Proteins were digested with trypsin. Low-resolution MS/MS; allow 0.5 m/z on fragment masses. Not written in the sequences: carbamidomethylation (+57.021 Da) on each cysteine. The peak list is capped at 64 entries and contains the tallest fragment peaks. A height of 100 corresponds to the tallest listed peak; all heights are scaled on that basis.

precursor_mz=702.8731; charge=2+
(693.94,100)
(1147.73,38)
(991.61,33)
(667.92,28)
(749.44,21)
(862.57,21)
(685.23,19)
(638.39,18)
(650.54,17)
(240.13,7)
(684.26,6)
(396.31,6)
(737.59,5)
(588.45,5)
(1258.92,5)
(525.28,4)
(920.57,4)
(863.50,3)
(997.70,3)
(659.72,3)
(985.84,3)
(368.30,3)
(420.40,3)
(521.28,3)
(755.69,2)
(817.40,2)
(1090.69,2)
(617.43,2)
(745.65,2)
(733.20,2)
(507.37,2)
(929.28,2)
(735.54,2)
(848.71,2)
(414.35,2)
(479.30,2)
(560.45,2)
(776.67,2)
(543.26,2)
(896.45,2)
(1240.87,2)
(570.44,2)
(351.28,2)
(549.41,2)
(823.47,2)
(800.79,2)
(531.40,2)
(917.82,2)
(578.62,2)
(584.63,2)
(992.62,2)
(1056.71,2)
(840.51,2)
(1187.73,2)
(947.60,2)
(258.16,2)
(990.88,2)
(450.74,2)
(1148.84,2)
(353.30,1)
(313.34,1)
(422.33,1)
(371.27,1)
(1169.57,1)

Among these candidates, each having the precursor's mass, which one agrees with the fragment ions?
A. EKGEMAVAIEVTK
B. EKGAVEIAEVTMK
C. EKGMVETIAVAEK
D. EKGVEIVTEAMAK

Option D. The counts of b and y ions that match are 7 for A, 7 for B, 5 for C and 17 for D.

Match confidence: 99%
Explained peaks: 396.31 [b4-H2O]; 414.35 [b4]; 420.40 [y4]; 531.40 [y5-H2O]; 543.26 [b5]; 549.41 [y5]; 638.39 [b6-H2O or y12²⁺]; 650.54 [y6]; 693.94 [precursor-H2O²⁺]; 737.59 [b7-H2O]; 749.44 [y7]; 755.69 [b7]; 862.57 [y8]; 863.50 [y8+i]; 985.84 [b9]; 991.61 [y9]; 992.62 [y9+i]; 1056.71 [b10]; 1090.69 [y10]; 1147.73 [y11]; 1148.84 [y11+i]; 1187.73 [b11]; 1240.87 [b12-H2O]